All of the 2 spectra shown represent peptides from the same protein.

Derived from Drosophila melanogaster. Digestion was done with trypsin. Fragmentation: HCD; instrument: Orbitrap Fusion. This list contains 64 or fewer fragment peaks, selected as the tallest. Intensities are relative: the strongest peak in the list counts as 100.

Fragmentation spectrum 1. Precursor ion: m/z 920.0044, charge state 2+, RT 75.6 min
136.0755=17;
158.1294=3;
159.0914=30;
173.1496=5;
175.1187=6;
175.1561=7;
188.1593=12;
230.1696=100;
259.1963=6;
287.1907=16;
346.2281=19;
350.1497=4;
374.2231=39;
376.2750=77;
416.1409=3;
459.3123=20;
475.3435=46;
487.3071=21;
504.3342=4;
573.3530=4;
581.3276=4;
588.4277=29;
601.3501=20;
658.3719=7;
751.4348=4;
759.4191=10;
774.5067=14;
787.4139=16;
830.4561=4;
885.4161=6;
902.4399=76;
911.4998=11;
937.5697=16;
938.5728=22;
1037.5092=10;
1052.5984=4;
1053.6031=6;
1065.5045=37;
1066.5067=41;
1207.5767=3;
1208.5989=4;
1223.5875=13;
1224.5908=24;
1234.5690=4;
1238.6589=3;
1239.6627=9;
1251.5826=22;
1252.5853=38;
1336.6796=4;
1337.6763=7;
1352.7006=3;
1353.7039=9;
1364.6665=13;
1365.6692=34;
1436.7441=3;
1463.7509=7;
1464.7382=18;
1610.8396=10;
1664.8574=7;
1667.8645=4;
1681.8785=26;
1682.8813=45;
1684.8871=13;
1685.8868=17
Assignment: (+229.16)-GSINGEDYWLVK(+229.16) (99%)
Annotation:
136.0755=17 (immonium Y);
158.1294=3 (?);
159.0914=30 (immonium W);
173.1496=5 (?);
175.1187=6 (?);
175.1561=7 (?);
188.1593=12 (?);
230.1696=100 (whole tag);
259.1963=6 (a1);
287.1907=16 (b1);
346.2281=19 (a2);
350.1497=4 (int(YW));
374.2231=39 (b2);
376.2750=77 (y1);
416.1409=3 (int(NGED));
459.3123=20 (a3);
475.3435=46 (y2);
487.3071=21 (b3);
504.3342=4 (?);
573.3530=4 (a4);
581.3276=4 (?);
588.4277=29 (y3);
601.3501=20 (b4);
658.3719=7 (b5);
751.4348=4 (?);
759.4191=10 (a6);
774.5067=14 (y4);
787.4139=16 (b6);
830.4561=4 (?);
885.4161=6 (b7-17);
902.4399=76 (b7);
911.4998=11 (precursor-17^2);
937.5697=16 (y5);
938.5728=22 (?);
1037.5092=10 (a8);
1052.5984=4 (y6);
1053.6031=6 (?);
1065.5045=37 (b8);
1066.5067=41 (b8 isotope);
1207.5767=3 (?);
1208.5989=4 (?);
1223.5875=13 (a9);
1224.5908=24 (?);
1234.5690=4 (?);
1238.6589=3 (y8);
1239.6627=9 (?);
1251.5826=22 (b9);
1252.5853=38 (?);
1336.6796=4 (a10);
1337.6763=7 (?);
1352.7006=3 (y9);
1353.7039=9 (?);
1364.6665=13 (b10);
1365.6692=34 (?);
1436.7441=3 (?);
1463.7509=7 (?);
1464.7382=18 (?);
1610.8396=10 (?);
1664.8574=7 (?);
1667.8645=4 (?);
1681.8785=26 (?);
1682.8813=45 (?);
1684.8871=13 (?);
1685.8868=17 (?)

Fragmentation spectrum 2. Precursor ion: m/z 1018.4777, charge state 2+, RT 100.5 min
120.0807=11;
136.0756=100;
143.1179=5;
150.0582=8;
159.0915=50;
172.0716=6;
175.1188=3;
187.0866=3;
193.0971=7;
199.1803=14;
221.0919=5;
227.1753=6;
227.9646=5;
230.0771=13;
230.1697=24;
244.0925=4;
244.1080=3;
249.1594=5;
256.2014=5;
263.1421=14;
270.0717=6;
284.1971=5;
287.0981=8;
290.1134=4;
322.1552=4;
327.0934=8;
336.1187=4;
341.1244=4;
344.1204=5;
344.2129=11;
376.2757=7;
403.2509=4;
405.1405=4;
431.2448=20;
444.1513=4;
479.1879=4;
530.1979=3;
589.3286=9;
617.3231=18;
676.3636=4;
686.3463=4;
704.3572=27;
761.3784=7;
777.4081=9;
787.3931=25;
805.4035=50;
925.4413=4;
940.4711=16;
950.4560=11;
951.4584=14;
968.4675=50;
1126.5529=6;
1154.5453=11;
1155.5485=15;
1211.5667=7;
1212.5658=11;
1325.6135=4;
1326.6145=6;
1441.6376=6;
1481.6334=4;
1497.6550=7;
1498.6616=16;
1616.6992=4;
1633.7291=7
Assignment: (+229.16)-NSWSTYWGNDGYILM (99%)
Annotation:
120.0807=11 (?);
136.0756=100 (immonium Y);
143.1179=5 (?);
150.0582=8 (y1);
159.0915=50 (immonium W);
172.0716=6 (int(GN));
175.1188=3 (?);
187.0866=3 (?);
193.0971=7 (int(GY-28));
199.1803=14 (int(IL-28));
221.0919=5 (int(GY));
227.1753=6 (int(IL));
227.9646=5 (?);
230.0771=13 (int(ND));
230.1697=24 (whole tag);
244.0925=4 (?);
244.1080=3 (int(WG));
249.1594=5 (?);
256.2014=5 (?);
263.1421=14 (y2);
270.0717=6 (?);
284.1971=5 (?);
287.0981=8 (int(GND));
290.1134=4 (?);
322.1552=4 (?);
327.0934=8 (?);
336.1187=4 (int(DGY));
341.1244=4 (?);
344.1204=5 (int(GNDG));
344.2129=11 (b1);
376.2757=7 (?);
403.2509=4 (a2);
405.1405=4 (?);
431.2448=20 (b2);
444.1513=4 (?);
479.1879=4 (?);
530.1979=3 (?);
589.3286=9 (a3);
617.3231=18 (b3);
676.3636=4 (a4);
686.3463=4 (b4-18);
704.3572=27 (b4);
761.3784=7 (?);
777.4081=9 (a5);
787.3931=25 (b5-18);
805.4035=50 (b5);
925.4413=4 (?);
940.4711=16 (a6);
950.4560=11 (b6-18);
951.4584=14 (?);
968.4675=50 (b6);
1126.5529=6 (a7);
1154.5453=11 (b7);
1155.5485=15 (b7 isotope);
1211.5667=7 (b8);
1212.5658=11 (b8 isotope);
1325.6135=4 (b9);
1326.6145=6 (?);
1441.6376=6 (?);
1481.6334=4 (?);
1497.6550=7 (b11);
1498.6616=16 (?);
1616.6992=4 (?);
1633.7291=7 (?)

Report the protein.
26-29kD-proteinase (CtsK1, Q9V3U6).

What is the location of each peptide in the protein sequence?
GSINGEDYWLVK (505-516), NSWSTYWGNDGYILM (517-531).

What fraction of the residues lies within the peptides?
Coverage: 27 of 549 residues, 5%.